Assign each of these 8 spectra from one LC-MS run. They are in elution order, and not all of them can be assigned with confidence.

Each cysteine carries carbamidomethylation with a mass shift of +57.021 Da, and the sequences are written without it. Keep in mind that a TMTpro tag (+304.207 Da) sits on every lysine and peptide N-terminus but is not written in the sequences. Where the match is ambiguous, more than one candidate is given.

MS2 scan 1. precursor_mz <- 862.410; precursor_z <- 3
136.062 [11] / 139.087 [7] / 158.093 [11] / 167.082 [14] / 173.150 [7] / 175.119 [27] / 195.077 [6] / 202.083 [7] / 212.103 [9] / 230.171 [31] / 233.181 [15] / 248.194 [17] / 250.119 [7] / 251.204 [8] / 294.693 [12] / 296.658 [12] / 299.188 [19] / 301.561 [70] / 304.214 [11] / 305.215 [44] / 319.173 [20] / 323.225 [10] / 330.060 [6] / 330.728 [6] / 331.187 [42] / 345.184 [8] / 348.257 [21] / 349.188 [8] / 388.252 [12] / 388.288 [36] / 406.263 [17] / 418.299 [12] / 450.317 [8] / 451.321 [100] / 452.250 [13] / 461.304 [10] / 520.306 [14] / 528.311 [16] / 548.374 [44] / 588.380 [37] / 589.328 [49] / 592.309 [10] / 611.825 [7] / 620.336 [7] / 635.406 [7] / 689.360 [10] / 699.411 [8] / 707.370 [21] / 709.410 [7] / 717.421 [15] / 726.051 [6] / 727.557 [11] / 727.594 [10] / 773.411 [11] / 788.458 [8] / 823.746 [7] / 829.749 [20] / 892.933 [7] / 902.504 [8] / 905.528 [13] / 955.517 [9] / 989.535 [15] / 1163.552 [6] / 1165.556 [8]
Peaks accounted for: y(1) +K 451.321 | y(2) +H 588.380 | y(2)++ 294.693 | y(3) +E 717.421 | y(4) +A 788.458 | y(5) +N 902.504 | y(6) +S 989.535 | b(1) +T 406.263 | b(2) +N 520.306 | y(3)-H2O 699.411 | b(3)-H3PO4 589.328 | b(5)-H3PO4 773.411 | whole tag 305.215
Sequence: TNS[+79.9663]PSIS[+79.9663]PSM[+15.9949]LSNAEHK via the M+1 peak
Probability correct: 80%
Other possibilities: TNS[+79.9663]PSISPS[+79.9663]M[+15.9949]LSNAEHK via the M+1 peak, probability 10%
These differ only in where the modification sits.
From protein: Ataxin-2 (Atxn2, O70305) | Species: Mus musculus | Precursor neutral mass: 2584.208 Da (M+1 peak)

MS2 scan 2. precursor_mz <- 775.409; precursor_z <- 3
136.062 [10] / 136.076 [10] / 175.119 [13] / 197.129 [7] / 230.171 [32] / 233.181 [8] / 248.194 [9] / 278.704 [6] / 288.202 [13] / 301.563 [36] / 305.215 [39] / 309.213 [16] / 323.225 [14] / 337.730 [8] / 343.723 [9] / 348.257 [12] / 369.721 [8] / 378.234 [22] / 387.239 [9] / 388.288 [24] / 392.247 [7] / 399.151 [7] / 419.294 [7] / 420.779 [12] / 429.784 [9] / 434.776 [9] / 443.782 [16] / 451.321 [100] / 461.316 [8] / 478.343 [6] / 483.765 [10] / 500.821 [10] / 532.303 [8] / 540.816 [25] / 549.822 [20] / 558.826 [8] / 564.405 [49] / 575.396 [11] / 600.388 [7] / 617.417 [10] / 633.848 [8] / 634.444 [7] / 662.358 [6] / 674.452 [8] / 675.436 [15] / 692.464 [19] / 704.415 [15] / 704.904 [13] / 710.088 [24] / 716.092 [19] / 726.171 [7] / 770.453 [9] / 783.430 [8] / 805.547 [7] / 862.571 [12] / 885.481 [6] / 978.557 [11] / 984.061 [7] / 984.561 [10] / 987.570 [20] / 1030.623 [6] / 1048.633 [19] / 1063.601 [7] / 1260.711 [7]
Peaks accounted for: y(1) +K 451.321 | y(2) +L 564.405 | y(3) +Q 692.464 | y(4) +L 805.547 | y(5) +G 862.571 | y(7) +GE 1048.633 | y(9) +PN[+0.9840] 1260.711 | b(1) +R 461.316 | b(2) +R 617.417 | b(2)++ 309.213 | y(3)-H2O 674.452 | y(3)-NH3 675.436 | y(7)-H2O 1030.623 | b(2)-NH3 600.388 | b(3)-H3PO4++ 343.723 | b(5)-H3PO4++ 483.765 | int(PN[+0.9840]GE) 399.151 | whole tag 305.215
Sequence: RRS[+79.9663]S[+79.9663]LPN[+0.9840]GEGLQLK
Probability correct: 90%
Modified residues: phosphorylation on S3, phosphorylation on S4 and deamidation on N7 | Share of listed intensity explained: 38% | From protein: Protein phosphatase 1H (Ppm1h, Q3UYC0) | Species: Mus musculus | Precursor neutral mass: 2323.205 Da | Order taken from the database: S3-L5, P6-N7, G8-E9

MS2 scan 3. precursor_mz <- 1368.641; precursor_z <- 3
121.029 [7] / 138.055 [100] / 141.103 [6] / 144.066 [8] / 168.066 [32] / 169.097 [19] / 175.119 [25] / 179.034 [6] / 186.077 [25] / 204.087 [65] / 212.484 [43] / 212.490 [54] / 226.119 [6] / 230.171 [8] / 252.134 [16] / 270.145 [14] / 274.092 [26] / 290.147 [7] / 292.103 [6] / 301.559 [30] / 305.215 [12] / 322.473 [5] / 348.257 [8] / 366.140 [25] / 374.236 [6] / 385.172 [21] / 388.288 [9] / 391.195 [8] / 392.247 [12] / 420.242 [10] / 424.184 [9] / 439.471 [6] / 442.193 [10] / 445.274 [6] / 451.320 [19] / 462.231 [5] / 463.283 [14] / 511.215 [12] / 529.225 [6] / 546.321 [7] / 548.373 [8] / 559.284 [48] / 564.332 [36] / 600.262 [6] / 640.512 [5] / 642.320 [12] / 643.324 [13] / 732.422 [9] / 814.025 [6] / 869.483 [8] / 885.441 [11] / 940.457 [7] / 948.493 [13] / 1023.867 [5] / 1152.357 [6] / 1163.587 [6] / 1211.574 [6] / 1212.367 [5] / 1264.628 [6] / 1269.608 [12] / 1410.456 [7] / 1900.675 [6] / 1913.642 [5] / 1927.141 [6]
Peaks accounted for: y(1) +R 175.119 | y(2) +D 290.147 | y(3) +T 391.195 | y(4) +A 462.231 | y(5) +P 559.284 | b(1) +S 392.247 | b(2) +A 463.283 | b(3) +T 564.332 | b(5) +PA 732.422 | b(7) +TD 948.493 | b(10) +GSA 1163.587 | b(11) +T 1264.628 | y(6)-H3PO4 642.320 | y(9)-H3PO4 885.441 | y(13)-H3PO4 1269.608 | b(2)-H2O 445.274 | b(3)-H2O 546.321 | int(ATP-H2O) 252.134 | int(ATP) 270.145 | int(PATD) 385.172 | int(PATDG) 442.193 | int(PATDGS) 529.225 | whole tag 305.215 | y(6)-H3PO4 isotope 643.324
Sequence: SATPATDGSATPATDGSVTPATDGSITPATDGSVT[+79.9663]PATDR via the M+2 peak
Probability correct: 85%
Modified residues: phosphorylation on T35 | Share of listed intensity explained: 34% | From protein: CaM kinase-like vesicle-associated protein (Camkv, Q3UHL1) | Species: Mus musculus | Precursor neutral mass: 4102.901 Da (M+2 peak) | Order taken from the database: P4-A5, T6-D7, G8-A10, P12-T35

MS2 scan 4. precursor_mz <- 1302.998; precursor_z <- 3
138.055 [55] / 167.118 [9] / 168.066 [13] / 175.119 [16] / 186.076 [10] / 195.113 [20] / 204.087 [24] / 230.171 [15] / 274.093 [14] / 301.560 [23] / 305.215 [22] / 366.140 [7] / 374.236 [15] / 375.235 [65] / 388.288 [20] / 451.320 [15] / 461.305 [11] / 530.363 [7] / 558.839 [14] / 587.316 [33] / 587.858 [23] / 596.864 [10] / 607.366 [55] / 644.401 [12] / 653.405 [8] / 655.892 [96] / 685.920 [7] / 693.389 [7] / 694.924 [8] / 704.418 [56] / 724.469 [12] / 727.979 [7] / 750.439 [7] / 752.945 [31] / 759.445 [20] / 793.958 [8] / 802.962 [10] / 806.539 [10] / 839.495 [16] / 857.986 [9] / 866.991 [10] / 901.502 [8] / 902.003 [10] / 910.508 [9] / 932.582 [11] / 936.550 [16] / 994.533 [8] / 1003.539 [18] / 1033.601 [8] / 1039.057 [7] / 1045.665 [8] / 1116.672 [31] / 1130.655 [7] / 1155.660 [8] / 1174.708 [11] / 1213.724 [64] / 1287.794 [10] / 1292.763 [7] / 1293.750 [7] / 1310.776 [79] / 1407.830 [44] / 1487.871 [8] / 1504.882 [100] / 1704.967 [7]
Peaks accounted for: y(1) +R 175.119 | y(3) +LS 375.235 | y(5) +PD 587.316 | y(7) +PK 1116.672 | y(7)++ 558.839 | y(8) +P 1213.724 | y(8)++ 607.366 | y(9) +P 1310.776 | y(9)++ 655.892 | y(10) +P 1407.830 | y(10)++ 704.418 | y(11) +P 1504.882 | y(11)++ 752.945 | y(13) +AE 1704.967 | y(9)-H2O 1292.763 | y(9)-NH3 1293.750 | b(2)-H3PO4 806.539 | b(6)-H3PO4++ 596.864 | b(7)-H3PO4++ 653.405 | b(7)-H2O++ 693.389 | int(PP-CO) 167.118 | int(PP) 195.113 | int(PK) 530.363 | int(PPPK) 724.469 | int(PPKPD) 839.495 | int(PPPKPD) 936.550 | whole tag 305.215
Sequence: S[+79.9663]KGSLEITES[+79.9663]QSADAEPPPPPKPDLSR via the M+1 peak
Probability correct: 35%
Other possibilities: S[+79.9663]KGSLEITESQS[+79.9663]ADAEPPPPPKPDLSR via the M+1 peak, probability 30%; S[+79.9663]KGSLEIT[+79.9663]ESQSADAEPPPPPKPDLSR via the M+1 peak, probability 25%
These differ only in where the modification sits.
From protein: Palmitoyltransferase ZDHHC5 (Zdhhc5, Q8VDZ4) | Species: Mus musculus | Precursor neutral mass: 3905.972 Da (M+1 peak)

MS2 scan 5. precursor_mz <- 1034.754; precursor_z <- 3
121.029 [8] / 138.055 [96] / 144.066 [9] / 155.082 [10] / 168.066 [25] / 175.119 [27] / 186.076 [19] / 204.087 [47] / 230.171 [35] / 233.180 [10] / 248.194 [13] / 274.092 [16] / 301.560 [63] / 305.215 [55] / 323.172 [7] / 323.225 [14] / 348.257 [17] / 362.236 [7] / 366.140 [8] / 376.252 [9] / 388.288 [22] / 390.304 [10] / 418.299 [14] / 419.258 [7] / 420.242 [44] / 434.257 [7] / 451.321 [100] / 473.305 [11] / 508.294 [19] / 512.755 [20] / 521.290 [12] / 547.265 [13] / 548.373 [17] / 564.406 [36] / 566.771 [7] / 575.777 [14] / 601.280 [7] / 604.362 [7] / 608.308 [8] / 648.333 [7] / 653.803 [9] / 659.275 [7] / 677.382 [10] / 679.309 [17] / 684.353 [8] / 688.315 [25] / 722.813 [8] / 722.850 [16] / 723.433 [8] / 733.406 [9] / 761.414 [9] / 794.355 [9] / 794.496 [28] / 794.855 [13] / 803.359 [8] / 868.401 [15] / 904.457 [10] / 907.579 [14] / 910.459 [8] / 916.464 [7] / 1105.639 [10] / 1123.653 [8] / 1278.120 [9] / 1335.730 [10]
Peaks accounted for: y(1) +K 451.321 | y(2) +L 564.406 | y(4) +TE 794.496 | y(5) +I 907.579 | y(7) +SE 1123.653 | y(9) +PD 1335.730 | b(1) +D 420.242 | b(2) +T 521.290 | b(3) +Y 684.353 | y(7)-H2O 1105.639 | b(5)-H3PO4 868.401 | b(6)-H3PO4++ 512.755 | whole tag 305.215
Sequence: DTYS[+79.9663]DRSGS[+79.9663]S[+79.9663]S[+79.9663]PDSEITELK
Probability correct: 40%
Other possibilities: DTYS[+79.9663]DRS[+79.9663]GSS[+79.9663]S[+79.9663]PDSEITELK, probability 25%; DTYS[+79.9663]DRS[+79.9663]GS[+79.9663]SS[+79.9663]PDSEITELK, probability 20%; DTYS[+79.9663]DRS[+79.9663]GS[+79.9663]S[+79.9663]SPDSEITELK, probability 5%
These differ only in where the modification sits.
From protein: CTP synthase 1 (Ctps1, P70698) | Species: Mus musculus | Precursor neutral mass: 3101.240 Da

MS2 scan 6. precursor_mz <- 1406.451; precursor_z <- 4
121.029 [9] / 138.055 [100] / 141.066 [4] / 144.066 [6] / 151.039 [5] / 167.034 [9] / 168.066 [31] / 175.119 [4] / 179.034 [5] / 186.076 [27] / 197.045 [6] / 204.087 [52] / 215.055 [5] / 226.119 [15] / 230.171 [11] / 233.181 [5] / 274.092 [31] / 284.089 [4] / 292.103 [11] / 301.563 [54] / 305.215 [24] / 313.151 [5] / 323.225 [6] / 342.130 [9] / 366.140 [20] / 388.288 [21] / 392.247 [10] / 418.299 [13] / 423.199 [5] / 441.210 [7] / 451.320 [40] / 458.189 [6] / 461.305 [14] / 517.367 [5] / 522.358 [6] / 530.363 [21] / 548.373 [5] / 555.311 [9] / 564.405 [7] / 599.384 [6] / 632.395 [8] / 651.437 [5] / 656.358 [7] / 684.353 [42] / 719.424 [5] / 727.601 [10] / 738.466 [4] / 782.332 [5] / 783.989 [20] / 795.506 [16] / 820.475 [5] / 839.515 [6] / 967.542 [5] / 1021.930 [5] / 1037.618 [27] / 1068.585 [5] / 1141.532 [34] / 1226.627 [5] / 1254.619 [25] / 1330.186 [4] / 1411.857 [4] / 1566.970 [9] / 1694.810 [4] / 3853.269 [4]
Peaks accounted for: y(1) +K 451.320 | y(2) +I 564.405 | y(3) +S 651.437 | y(4) +S 738.466 | y(5) +T 839.515 | y(7) +PT 1037.618 | y(9) +PK 1566.970 | y(9)++ 783.989 | b(1) +S 392.247 | b(2) +Y 555.311 | b(3) +E 684.353 | b(8) 1141.532 | b(9) +I 1254.619 | b(13) 1694.810 | a(3) 656.358 | a(9) 1226.627 | int(PQS) 313.151 | int(PED) 342.130 | int(PQSQ) 441.210 | int(PSSGE) 458.189 | whole tag 305.215
Sequence: SYEPSSGEIPQSQPEDPVS[+79.9663]PKPS[+79.9663]PTFM[+15.9949]ELEPKPTTSSIK via the M+1 peak
Probability correct: 50%
Other possibilities: SYEPSSGEIPQSQPEDPVS[+79.9663]PKPSPT[+79.9663]FM[+15.9949]ELEPKPTTSSIK via the M+1 peak, probability 10%; SYEPSSGEIPQSQPEDPVSPKPS[+79.9663]PT[+79.9663]FM[+15.9949]ELEPKPTTSSIK via the M+1 peak, probability 10%; SYEPSSGEIPQ[+0.9840]SQPEDPVS[+79.9663]PKPS[+79.9663]PTFM[+15.9949]ELEPKPTTSSIK, probability 5%
Precursor neutral mass: 5621.775 Da (M+1 peak)

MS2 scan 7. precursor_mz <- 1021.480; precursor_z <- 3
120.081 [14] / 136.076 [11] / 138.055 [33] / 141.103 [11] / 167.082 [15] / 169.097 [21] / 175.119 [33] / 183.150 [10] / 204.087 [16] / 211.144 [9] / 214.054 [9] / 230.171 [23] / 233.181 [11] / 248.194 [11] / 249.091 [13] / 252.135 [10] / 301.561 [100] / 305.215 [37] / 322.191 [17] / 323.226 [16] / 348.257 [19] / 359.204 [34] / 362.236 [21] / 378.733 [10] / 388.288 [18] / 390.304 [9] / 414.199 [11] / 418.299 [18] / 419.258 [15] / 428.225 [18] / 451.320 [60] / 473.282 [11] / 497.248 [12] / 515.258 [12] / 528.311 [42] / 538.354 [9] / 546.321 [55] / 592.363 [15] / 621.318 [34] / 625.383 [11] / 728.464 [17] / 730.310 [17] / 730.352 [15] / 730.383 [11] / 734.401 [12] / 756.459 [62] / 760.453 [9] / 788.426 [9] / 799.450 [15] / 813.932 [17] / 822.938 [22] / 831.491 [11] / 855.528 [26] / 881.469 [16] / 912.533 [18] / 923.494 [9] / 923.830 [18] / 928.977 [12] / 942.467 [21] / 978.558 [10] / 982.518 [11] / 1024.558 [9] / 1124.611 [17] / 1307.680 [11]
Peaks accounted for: y(1) +K 451.320 | y(2) +S 538.354 | y(3) +S 625.383 | y(5) +SS 799.450 | y(6) +L 912.533 | y(8) +PD 1124.611 | b(1) +N 419.258 | b(3) +SD 621.318 | b(4) +L 734.401 | b(5) +F 881.469 | b(6) +T 982.518 | F immonium 120.081 | whole tag 305.215
Sequence: NSDLFTVLS[+79.9663]RSS[+79.9663]S[+79.9663]PDLSSSSK
Probability correct: 25%
Other possibilities: NSDLFTVLS[+79.9663]RS[+79.9663]SS[+79.9663]PDLSSSSK, probability 25%; NSDLFTVLSRS[+79.9663]S[+79.9663]S[+79.9663]PDLSSSSK, probability 20%; NSDLFTVLS[+79.9663]RS[+79.9663]S[+79.9663]SPDLSSSSK, probability 5%
These differ only in where the modification sits.
Precursor neutral mass: 3061.418 Da

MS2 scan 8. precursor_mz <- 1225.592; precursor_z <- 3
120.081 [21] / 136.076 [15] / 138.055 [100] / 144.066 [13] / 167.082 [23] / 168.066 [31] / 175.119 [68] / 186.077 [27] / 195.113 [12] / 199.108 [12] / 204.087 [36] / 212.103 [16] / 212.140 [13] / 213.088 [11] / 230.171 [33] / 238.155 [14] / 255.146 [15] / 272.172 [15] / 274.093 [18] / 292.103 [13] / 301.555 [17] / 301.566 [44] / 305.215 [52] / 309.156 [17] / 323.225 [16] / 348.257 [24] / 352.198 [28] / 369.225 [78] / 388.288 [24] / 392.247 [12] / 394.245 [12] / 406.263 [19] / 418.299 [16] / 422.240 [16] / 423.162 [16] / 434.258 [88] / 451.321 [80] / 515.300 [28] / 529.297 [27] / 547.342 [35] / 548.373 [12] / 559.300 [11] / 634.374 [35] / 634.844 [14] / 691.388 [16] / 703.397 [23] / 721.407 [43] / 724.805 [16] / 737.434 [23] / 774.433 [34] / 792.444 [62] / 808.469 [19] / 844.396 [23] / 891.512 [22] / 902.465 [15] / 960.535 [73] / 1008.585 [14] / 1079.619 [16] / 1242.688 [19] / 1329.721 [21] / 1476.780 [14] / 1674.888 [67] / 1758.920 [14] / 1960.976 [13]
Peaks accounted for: y(1) +R 175.119 | y(2) +P 272.172 | y(3) +P 369.225 | y(7) 737.434 | y(8) +A 808.469 | y(10) +SL 1008.585 | y(11) +A 1079.619 | y(12) +Y 1242.688 | y(13) +S 1329.721 | y(14) +F 1476.780 | y(16) +PT 1674.888 | b(1) +E 434.258 | b(2) +L 547.342 | b(3) +S 634.374 | b(4) +S 721.407 | b(5) +A 792.444 | b(6) +V 891.512 | y(2)-NH3 255.146 | y(3)-NH3 352.198 | b(4)-H2O 703.397 | b(5)-H2O 774.433 | b(7)-H3PO4 960.535 | a(1) 406.263 | int(PP) 195.113 | int(PT) 199.108 | int(PN) 212.103 | int(PPN) 309.156 | int(PPNL) 422.240 | int(PPNLH) 559.300 | F immonium 120.081 | Y immonium 136.076 | whole tag 305.215
Sequence: ELSSAVS[+79.9663]PPNLHSDT[+79.9663]PTFSYASLAGPTIPPR via the M+1 peak
Probability correct: 70%
Other possibilities: ELSSAVS[+79.9663]PPNLHS[+79.9663]DTPTFSYASLAGPTIPPR via the M+1 peak, probability 25%
These differ only in where the modification sits.
From protein: Microtubule-associated protein 1A (Map1a, Q9QYR6) | Species: Mus musculus | Precursor neutral mass: 3673.754 Da (M+1 peak)

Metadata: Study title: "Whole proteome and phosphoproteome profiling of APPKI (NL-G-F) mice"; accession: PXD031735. organism=Mus musculus. The sample: material: brain. Protease for the digest: trypsin. Instrument: Q Exactive HF (fragmentation by HCD).